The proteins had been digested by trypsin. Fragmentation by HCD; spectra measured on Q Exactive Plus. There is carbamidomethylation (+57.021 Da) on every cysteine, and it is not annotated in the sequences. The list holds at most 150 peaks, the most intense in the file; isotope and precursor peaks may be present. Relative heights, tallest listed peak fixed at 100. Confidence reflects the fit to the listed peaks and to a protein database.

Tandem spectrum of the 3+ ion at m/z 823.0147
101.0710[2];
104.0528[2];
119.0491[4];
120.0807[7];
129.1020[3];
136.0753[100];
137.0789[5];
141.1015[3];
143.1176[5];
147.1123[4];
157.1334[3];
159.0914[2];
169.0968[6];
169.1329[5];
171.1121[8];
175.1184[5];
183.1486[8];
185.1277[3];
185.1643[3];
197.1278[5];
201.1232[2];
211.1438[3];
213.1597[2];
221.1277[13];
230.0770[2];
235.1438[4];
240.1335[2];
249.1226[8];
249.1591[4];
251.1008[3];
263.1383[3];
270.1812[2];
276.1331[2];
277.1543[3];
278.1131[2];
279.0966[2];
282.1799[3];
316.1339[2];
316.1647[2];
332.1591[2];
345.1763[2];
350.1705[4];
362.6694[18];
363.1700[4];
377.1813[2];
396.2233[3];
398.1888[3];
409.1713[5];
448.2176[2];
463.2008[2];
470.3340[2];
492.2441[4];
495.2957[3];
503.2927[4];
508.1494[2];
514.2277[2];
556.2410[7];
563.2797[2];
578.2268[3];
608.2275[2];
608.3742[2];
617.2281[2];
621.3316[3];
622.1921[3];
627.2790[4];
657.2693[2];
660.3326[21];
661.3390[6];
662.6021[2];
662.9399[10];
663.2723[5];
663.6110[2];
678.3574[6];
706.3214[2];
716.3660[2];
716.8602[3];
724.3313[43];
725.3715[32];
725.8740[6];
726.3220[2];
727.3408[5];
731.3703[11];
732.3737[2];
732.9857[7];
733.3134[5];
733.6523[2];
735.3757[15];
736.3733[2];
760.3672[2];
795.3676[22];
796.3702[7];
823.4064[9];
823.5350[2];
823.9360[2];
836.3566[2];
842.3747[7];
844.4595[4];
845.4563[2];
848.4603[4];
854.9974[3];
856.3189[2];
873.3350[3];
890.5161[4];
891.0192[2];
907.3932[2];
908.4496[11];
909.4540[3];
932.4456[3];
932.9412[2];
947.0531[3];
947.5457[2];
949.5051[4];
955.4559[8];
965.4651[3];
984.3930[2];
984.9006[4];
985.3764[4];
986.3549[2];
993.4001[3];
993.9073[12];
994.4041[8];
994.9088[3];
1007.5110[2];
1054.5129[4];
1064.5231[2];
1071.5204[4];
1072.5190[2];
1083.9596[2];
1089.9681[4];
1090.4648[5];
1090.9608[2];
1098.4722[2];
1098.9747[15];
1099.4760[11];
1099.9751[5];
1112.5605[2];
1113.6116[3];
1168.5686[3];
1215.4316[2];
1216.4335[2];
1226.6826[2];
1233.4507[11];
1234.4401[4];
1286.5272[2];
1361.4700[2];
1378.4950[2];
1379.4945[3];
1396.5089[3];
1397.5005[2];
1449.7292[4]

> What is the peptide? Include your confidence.
TFTFDNM(ox)MNDYYIAPAFM(ox)DK
Est. probability: 0.95

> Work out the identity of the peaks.
104.0528 -> imm M, 120.0807 -> imm F, 129.1020 -> y1-H2O, 136.0753 -> imm Y, 137.0789 -> imm Y iso1, 141.1015 -> int(AP-CO), 147.1123 -> y1, 157.1334 -> int(IA-CO), 169.0968 -> int(AP), 185.1277 -> int(IA), 221.1277 -> a2, 230.0770 -> int(DN), 240.1335 -> int(APA), 249.1226 -> b2, 249.1591 -> int(YI-CO), 251.1008 -> int(DY-CO), 277.1543 -> int(YI), 279.0966 -> int(DY), 282.1799 -> int(IAP), 316.1647 -> int(PAF), 332.1591 -> b3-H2O, 345.1763 -> y3-CH4SO, 350.1705 -> b3, 362.6694 -> y6++, 363.1700 -> y6++ iso1, 398.1888 -> y7++, 409.1713 -> y3, 463.2008 -> int(PAFM(ox)), 492.2441 -> y4-CH4SO, 508.1494 -> int(DNM(ox)M), 556.2410 -> y4, 563.2797 -> y5-CH4SO, 578.2268 -> int(PAFM(ox)D), 627.2790 -> y5, 660.3326 -> y6-CH4SO, 661.3390 -> y6-CH4SO iso1, 706.3214 -> y6-H2O, 724.3313 -> y6, 731.3703 -> y7-CH4SO, 732.3737 -> y7-CH4SO iso1, 795.3676 -> y7, 796.3702 -> y7 iso1, 844.4595 -> y8-CH4SO, 845.4563 -> y8-CH4SO iso1, 856.3189 -> b7-NH3, 873.3350 -> b7, 908.4496 -> y8, 909.4540 -> y8 iso1, 1007.5110 -> y9-CH4SO, 1071.5204 -> y9, 1072.5190 -> y9 iso1, 1215.4316 -> b10-H2O, 1216.4335 -> b10-NH3, 1233.4507 -> b10, 1378.4950 -> b11-H2O, 1379.4945 -> b11-NH3, 1396.5089 -> b11, 1397.5005 -> b11 iso1

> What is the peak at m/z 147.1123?
The ion y1 accounts for m/z 147.1123: the last residue (K), charge 1+.

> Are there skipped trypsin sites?
No, none.

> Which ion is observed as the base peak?
m/z 136.0753 is assigned as imm Y, that is, the immonium ion of tyrosine.